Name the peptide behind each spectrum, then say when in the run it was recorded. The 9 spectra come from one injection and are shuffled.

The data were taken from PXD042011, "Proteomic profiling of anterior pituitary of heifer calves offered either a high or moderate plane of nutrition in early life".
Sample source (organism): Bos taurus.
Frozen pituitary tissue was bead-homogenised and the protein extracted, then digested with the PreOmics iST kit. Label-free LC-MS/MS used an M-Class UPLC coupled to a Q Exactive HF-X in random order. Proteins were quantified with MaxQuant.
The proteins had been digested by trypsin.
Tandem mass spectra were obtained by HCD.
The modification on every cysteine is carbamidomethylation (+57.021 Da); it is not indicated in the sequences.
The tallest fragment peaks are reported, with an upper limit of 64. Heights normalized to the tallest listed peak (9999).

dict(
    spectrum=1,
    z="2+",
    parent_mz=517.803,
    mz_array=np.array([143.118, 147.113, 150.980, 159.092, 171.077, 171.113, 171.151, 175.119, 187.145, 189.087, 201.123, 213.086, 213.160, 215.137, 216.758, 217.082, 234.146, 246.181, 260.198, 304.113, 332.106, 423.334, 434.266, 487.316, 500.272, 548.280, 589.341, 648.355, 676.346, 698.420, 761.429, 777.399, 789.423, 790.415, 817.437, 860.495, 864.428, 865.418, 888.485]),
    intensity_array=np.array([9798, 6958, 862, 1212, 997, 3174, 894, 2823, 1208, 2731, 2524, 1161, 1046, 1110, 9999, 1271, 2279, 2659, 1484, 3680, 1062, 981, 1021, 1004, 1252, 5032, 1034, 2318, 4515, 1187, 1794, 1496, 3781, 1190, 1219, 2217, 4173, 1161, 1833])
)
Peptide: RLYDQLVK 0.90
Annotation:
147.113,y1
246.181,y2
487.316,y4
548.280,b4
676.346,b5
789.423,b6
888.485,b7
860.495,y7-H2O
761.429,a6
Eluted at 28.5 min

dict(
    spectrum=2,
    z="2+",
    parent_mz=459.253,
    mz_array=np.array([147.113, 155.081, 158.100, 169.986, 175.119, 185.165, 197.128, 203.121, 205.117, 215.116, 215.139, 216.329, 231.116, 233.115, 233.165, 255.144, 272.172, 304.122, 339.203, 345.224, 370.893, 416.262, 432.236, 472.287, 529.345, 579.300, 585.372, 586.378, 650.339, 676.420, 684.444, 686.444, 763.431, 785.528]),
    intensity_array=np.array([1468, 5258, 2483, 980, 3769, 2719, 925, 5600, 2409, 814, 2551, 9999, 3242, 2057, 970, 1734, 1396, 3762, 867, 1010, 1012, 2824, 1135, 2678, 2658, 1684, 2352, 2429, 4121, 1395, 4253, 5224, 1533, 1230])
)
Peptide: GPIAFWAR 0.99
Annotation:
175.119,y1
432.236,y3
579.300,y4
650.339,y5
763.431,y6
155.081,b2
339.203,b4
Eluted at 60.7 min

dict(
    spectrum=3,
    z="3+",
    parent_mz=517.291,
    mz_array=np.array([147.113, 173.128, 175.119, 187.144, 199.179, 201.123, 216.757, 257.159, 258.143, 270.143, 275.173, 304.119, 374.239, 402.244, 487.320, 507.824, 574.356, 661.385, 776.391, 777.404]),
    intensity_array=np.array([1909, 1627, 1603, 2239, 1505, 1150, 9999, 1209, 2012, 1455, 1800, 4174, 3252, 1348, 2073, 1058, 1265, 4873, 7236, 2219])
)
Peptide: LYRLDDLSSIVQK 0.99
Annotation:
147.113,y1
275.173,y2
374.239,y3
487.320,y4
574.356,y5
661.385,y6
776.391,b6
257.159,y2-H2O
258.143,y2-NH3
173.128,internal LS-CO
201.123,internal LS
Eluted at 65.3 min

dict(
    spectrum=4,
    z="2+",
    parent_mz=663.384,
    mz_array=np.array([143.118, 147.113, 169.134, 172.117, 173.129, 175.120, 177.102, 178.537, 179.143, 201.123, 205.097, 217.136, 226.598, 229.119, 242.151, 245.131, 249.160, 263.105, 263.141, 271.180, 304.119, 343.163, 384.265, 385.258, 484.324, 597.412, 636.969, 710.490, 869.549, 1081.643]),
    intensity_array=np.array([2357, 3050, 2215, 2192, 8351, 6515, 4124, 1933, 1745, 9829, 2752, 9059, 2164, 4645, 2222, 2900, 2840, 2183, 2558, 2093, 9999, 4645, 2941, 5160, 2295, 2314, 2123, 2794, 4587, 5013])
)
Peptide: MLGGQEILVPLR 0.99
Annotation:
175.120,y1
385.258,y3
484.324,y4
597.412,y5
710.490,y6
1081.643,y10
245.131,b2
271.180,y2-NH3
217.136,a2
Eluted at 73.8 min

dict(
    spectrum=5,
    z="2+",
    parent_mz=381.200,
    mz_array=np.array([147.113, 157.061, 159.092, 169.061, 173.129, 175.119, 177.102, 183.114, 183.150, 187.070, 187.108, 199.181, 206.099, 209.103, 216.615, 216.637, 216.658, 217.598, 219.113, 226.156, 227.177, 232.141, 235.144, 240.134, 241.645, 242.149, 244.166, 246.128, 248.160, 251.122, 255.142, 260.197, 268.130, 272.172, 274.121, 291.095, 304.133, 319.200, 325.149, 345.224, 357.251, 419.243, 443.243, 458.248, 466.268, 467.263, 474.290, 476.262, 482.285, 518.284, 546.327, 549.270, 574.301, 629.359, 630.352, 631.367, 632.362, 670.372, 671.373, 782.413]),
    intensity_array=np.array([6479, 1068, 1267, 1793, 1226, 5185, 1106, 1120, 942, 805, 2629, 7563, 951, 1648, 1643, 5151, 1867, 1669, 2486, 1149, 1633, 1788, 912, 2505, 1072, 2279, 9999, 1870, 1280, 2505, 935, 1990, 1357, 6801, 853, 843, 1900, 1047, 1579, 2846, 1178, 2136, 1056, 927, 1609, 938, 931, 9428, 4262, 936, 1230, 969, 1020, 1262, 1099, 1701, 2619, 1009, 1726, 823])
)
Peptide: EGVGFPR 0.99
Annotation:
175.119,y1
272.172,y2
419.243,y3
476.262,y4
632.362,y6
187.070,b2
255.142,y2-NH3
458.248,y4-H2O
169.061,b2-H2O
268.130,b3-H2O
325.149,b4-H2O
Eluted at 26.9 min

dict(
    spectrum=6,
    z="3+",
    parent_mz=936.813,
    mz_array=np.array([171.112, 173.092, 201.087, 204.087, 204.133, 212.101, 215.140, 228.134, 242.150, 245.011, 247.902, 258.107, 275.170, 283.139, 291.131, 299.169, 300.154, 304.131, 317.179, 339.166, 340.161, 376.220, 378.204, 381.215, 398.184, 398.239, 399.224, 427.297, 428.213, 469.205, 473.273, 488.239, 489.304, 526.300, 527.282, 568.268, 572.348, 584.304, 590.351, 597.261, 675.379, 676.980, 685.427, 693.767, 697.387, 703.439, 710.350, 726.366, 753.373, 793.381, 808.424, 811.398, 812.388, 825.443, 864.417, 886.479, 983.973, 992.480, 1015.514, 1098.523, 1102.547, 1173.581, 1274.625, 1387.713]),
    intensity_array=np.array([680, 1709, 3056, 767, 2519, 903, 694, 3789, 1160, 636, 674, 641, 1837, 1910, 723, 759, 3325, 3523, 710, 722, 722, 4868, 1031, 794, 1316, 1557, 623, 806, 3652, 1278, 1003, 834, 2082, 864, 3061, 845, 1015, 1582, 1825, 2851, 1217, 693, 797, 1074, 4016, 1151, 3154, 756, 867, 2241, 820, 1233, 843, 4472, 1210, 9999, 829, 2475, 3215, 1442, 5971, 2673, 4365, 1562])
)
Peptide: AEVQVGLQPGQGEQLTASEPNWLTAGK 0.99
Annotation:
204.133,y2
275.170,y3
376.220,y4
489.304,y5
675.379,y6
886.479,y8
1015.514,y9
1102.547,y10
1173.581,y11
1274.625,y12
1387.713,y13
992.480,y19^2
201.087,b2
300.154,b3
428.213,b4
527.282,b5
584.304,b6
697.387,b7
825.443,b8
983.973,y19-NH3^2
808.424,b8-NH3
173.092,a2
171.112,internal GL
212.101,internal PN
215.140,internal LT
228.134,internal VQ
242.150,internal LQ
258.107,internal EQ
283.139,internal QPG
299.169,internal GLQ
340.161,internal PGQG
398.184,internal PNW
398.239,internal QVGL
469.205,internal PGQGE
597.261,internal PGQGEQ
Eluted at 75.1 min

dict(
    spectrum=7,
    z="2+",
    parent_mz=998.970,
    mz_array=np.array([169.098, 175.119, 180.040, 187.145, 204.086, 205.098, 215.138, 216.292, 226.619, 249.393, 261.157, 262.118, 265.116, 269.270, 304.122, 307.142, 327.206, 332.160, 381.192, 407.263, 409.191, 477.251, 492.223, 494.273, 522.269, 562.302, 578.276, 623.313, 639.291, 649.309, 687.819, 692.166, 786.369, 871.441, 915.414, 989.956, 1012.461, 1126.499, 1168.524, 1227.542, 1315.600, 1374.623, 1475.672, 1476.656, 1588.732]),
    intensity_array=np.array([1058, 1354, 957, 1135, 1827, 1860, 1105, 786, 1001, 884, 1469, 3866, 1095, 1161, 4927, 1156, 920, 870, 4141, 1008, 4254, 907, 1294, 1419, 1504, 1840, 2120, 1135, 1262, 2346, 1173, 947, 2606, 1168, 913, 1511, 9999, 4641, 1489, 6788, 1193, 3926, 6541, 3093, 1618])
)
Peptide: GFGFITFTNPEHASNAMR 0.99
Annotation:
175.119,y1
578.276,y5
649.309,y6
786.369,y7
915.414,y8
1012.461,y9
1126.499,y10
1227.542,y11
1374.623,y12
687.819,y12^2
1475.672,y13
1588.732,y14
205.098,b2
262.118,b3
409.191,b4
522.269,b5
623.313,b6
871.441,b8
381.192,a4
989.956,p-H2O^2
187.145,internal IT-CO
215.138,internal IT
Eluted at 72.2 min

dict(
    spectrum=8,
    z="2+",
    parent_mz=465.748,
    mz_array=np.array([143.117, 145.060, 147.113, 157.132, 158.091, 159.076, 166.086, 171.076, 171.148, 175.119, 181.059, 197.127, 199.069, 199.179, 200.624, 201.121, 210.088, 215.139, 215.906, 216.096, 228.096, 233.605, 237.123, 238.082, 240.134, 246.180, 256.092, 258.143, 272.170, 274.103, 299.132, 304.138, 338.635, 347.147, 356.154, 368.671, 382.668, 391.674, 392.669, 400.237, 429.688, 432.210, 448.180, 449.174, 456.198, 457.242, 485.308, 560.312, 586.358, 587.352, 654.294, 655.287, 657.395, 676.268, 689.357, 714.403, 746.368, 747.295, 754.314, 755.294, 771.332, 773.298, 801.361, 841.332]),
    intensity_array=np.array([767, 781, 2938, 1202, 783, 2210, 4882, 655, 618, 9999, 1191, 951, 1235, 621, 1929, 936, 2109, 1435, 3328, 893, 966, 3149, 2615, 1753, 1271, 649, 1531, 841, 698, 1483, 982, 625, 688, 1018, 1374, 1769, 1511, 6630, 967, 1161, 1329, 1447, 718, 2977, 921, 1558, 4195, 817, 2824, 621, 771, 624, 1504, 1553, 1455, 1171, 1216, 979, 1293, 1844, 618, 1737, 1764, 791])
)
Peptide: (+42.01)-SSGATPAAVK 0.99
Annotation:
147.113,y1
246.180,y2
485.308,y5
586.358,y6
657.395,y7
714.403,y8
274.103,b3
199.069,b2-H2O
256.092,b3-H2O
457.242,p-NH3^2
Eluted at 17.1 min

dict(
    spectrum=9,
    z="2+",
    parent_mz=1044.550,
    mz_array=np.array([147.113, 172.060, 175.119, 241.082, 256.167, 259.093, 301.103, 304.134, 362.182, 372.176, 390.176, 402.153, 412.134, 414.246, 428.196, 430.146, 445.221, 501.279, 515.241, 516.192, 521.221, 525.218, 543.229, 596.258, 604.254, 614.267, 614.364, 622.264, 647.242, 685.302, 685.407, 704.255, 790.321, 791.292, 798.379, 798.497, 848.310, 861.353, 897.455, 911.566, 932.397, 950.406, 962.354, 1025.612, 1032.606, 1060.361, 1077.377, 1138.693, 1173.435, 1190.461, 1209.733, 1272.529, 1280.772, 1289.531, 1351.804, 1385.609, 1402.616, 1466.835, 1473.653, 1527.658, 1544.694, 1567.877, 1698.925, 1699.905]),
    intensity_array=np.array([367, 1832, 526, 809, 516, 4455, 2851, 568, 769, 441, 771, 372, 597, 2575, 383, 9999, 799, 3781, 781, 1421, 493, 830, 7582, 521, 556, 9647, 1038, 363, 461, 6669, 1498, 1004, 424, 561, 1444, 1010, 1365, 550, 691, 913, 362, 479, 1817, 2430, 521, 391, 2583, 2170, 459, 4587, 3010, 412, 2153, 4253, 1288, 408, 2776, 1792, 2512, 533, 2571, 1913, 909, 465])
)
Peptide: GFGGAMTDAAALNILALSPAAR 0.99
Annotation:
175.119,y1
414.246,y4
501.279,y5
614.364,y6
685.407,y7
911.566,y9
1025.612,y10
1138.693,y11
1209.733,y12
1280.772,y13
1351.804,y14
1466.835,y15
1567.877,y16
1698.925,y17
390.176,b5
521.221,b6
622.264,b7
950.406,b11
604.254,b7-H2O
790.321,b9-H2O
861.353,b10-H2O
932.397,b11-H2O
362.182,a5
256.167,internal AAL
304.134,internal AMT
Eluted at 98.2 min